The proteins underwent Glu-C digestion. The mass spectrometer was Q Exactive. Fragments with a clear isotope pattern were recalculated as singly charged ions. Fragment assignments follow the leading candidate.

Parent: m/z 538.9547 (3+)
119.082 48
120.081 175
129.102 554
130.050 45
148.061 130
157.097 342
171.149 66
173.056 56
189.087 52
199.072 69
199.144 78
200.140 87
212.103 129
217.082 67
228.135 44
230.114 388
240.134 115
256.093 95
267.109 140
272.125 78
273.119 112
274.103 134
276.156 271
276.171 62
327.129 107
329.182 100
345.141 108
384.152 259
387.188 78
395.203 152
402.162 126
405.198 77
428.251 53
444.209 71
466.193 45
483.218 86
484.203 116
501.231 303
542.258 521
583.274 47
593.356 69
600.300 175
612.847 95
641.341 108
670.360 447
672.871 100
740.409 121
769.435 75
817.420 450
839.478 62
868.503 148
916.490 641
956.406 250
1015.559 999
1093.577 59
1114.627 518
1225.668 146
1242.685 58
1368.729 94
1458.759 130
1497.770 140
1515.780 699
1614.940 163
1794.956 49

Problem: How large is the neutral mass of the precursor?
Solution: M = (m/z − 1.00728) × 3 = 1613.842 Da.

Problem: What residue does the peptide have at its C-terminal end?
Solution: Residue: glutamate (E).

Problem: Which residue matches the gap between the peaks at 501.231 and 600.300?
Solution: Difference 99.069, in line with valine (V) (residue mass 99.068).

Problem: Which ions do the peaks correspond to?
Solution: y1 (148.061), y2 (276.156), y3 (405.198), y4 (542.258), y6 (817.420), y7 (916.490), y8 (1015.559), y9 (1114.627), y10 (1242.685), y12 (1458.759), y13 (1515.780), b2 (157.097), b3 (272.125), b5 (501.231), b6 (600.300), y1-H2O (130.050), y3-H2O (387.188), y10-NH3 (1225.668), y10-H2O++ (612.847), y13-H2O (1497.770), b5-H2O (483.218), b5-NH3 (484.203), b6-NH3 (583.274), a2 (129.102), internal-VV-CO (171.149), internal-GD (173.056), internal-DT-CO (189.087), internal-DT-H2O (199.072), internal-VV (199.144), internal-QV-CO (200.140), internal-TQ-H2O (212.103), internal-DT (217.082), internal-QV (228.135), internal-TQ (230.114), internal-GDT-H2O (256.093), internal-HE (267.109), internal-GDT (274.103), internal-FK (276.171), internal-DTQ-H2O (327.129), internal-TQV (329.182), internal-DTQ (345.141), internal-KHE (395.203), internal-GDTQ (402.162), internal-TQVV (428.251), internal-DTQV (444.209), F immonium (120.081)

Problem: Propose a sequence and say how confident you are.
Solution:
#1 VGDTQVVVFKHEKE [secure]

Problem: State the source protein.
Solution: T-complex protein 1 subunit theta (CCT8, P50990), residues 355 to 368.